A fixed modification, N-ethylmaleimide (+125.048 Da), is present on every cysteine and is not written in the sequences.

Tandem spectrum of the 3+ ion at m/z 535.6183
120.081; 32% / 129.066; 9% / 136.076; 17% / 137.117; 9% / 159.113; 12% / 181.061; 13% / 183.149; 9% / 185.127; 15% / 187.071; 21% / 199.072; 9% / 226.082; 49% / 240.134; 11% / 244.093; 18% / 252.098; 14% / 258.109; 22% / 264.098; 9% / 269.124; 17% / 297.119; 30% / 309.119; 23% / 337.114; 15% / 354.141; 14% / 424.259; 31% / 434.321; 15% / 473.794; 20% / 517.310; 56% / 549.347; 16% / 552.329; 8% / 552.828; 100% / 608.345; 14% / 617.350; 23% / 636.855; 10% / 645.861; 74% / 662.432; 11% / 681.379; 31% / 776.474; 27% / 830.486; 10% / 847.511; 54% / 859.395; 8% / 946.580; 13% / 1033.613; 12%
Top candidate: ENAGEASVANLDK[+8.0142]LR[+10.0083] [99%]
Molecular formula: C53[13C]12H111N15[15N]6O25 | Theoretical neutral mass: 1603.8285 Da | Matched intensity: 77% | Cleavages seen: 12 of 14 | From protein: Succinate dehydrogenase [ubiquinone] flavoprotein subunit, mitochondrial (SdhA, Q94523) | Protein's organism: Drosophila melanogaster | Observed mass: 1603.833 Da | Residues the ladder does not order: E1-N2, K13-L14
Explained peaks: y1 185.13; y3 434.32; y4 549.35; y5 662.43; y6 776.47; y7 847.51; y7 2+ 424.26; y8 946.58; y8 2+ 473.79; y9 1033.61; y9 2+ 517.31; y10 2+ 552.83; y11 2+ 617.35; y12 2+ 645.86; y13 2+ 681.38; b2 244.09; y7-NH3 830.49; y11-H2O 2+ 608.35; y12-H2O 2+ 636.86; b2-H2O 226.08; b3-H2O 297.12; b4-H2O 354.14; AG internal 129.07; GE internal 187.07; AGE internal 258.11

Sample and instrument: Source species: Drosophila melanogaster. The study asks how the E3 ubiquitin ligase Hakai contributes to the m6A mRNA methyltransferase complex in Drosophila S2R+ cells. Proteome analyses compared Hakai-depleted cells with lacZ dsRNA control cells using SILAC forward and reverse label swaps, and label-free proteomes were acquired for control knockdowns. Conditions of this sample: strain: S2R+; material: cells; silac mix: Hakai knockdown (heavy) vs lacZ control knockdown (light), forward. Digested with trypsin. Spectra from Q Exactive Plus, fragmentation method HCD.